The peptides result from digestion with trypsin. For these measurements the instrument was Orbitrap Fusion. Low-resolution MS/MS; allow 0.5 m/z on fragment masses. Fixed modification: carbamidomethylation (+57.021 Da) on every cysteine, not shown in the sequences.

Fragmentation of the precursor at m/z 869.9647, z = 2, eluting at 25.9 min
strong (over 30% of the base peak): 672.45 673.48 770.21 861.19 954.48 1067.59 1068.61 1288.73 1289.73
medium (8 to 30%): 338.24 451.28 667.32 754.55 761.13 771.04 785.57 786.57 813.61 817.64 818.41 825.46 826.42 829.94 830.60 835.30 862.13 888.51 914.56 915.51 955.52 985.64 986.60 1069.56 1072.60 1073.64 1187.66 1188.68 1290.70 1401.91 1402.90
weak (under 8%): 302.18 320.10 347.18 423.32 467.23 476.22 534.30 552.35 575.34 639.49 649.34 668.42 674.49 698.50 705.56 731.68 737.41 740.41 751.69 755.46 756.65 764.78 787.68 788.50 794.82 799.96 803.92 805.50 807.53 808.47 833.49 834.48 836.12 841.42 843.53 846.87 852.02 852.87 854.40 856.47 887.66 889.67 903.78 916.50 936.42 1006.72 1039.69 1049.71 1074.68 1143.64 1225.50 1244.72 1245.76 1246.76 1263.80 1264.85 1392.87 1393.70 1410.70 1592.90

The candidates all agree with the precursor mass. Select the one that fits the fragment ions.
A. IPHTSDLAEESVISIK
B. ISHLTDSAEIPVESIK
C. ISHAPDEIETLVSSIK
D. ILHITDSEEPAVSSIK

Result: B, ISHLTDSAEIPVESIK. Matched fragment ions of the b and y series: 8 for A, 26 for B, 8 for C and 7 for D.

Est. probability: 99%
Fragment matches:
338.24	b3
347.18	y3
423.32	a4
451.28	b4
476.22	y4
534.30	b5-H2O
552.35	b5
575.34	y5
649.34	b6-H2O
667.32	b6
668.42	b6 13C
672.45	y6
673.48	y6 13C
754.55	b7
755.46	b7 13C
761.13	y14-H2O++
770.21	y14++
785.57	y7
786.57	y7 13C
807.53	b8-H2O
808.47	b8-H2O 13C
813.61	y15++
825.46	b8
826.42	b8 13C
861.19	precursor-H2O++
914.56	y8
915.51	y8 13C
936.42	b9-H2O
954.48	b9
955.52	b9 13C
985.64	y9
986.60	y9 13C
1067.59	b10
1068.61	b10 13C
1072.60	y10
1073.64	y10 13C
1187.66	y11
1188.68	y11 13C
1263.80	b12
1264.85	b12 13C
1288.73	y12
1289.73	y12 13C
1392.87	b13
1393.70	b13 13C
1401.91	y13
1592.90	b15